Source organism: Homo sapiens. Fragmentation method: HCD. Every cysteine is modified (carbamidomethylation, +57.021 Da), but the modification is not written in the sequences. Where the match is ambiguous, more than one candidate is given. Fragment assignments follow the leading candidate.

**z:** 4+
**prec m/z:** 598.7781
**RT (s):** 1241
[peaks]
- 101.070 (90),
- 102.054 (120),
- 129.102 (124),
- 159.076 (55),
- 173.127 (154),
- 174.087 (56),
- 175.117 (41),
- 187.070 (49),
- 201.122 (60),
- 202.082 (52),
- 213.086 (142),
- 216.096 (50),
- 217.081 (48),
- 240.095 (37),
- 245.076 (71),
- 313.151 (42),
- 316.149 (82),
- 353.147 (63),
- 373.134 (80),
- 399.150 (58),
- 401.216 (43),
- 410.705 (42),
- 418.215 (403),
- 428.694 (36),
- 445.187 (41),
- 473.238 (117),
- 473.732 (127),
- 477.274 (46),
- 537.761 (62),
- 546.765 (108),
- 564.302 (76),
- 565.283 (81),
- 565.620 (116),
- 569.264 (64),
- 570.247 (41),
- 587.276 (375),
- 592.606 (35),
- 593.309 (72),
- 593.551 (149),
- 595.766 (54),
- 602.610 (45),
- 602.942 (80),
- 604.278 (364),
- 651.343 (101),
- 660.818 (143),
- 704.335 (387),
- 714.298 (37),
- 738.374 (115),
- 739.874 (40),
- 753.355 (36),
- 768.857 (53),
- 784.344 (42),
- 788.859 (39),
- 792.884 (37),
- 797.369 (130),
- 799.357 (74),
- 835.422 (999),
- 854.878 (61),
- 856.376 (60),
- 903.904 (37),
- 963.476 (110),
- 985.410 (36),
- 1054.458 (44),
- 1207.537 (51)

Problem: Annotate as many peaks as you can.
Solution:
y1 175.117
y4 477.274
y5 564.302
y6 651.343
y7 738.374
y8 835.422
y8++ 418.215
y9 963.476
y10++ 546.765
y11 1207.537
y11++ 604.278
y12++ 660.818
y13++ 704.335
y14++ 768.857
y15++ 797.369
y16++ 854.878
y17+++ 602.610
b2 202.082
b4 401.216
b6 587.276
b8 799.357
b9 856.376
b9++ 428.694
b10 985.410
y9-H2O++ 473.238
y9-NH3++ 473.732
y10-H2O++ 537.761
y11-NH3++ 595.766
y15-NH3++ 788.859
b3-NH3 313.151
b6-H2O 569.264
b6-NH3 570.247
a2 174.087
int. GE-CO 159.076
int. SL-CO 173.127
int. GE 187.070
int. SL 201.122
int. PD 213.086
int. ES 217.081
int. DE 245.076
int. SLD 316.149
int. DEQ 373.134
int. GEPD 399.150
int. ESLD 445.187
imm. Q 101.070
imm. E 102.054
y17+++ 13C 602.942

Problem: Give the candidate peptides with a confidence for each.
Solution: NSKAGEPDGESLDEQPSSSSSKR
Reliability: high, 99%

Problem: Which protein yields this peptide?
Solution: Cdc42 effector protein 4 (CDC42EP4, Q9H3Q1), residues 54 to 76.

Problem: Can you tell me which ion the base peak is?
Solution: m/z 835.422 = y8; the last 8 residues (PSSSSSKR), charge 1+.

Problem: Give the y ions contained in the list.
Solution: y1, y4, y5, y6, y7, y8, y9, y10, y11, y12, y13, y14, y15, y16 and y17.

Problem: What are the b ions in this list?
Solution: b2, b4, b6, b8, b9 and b10.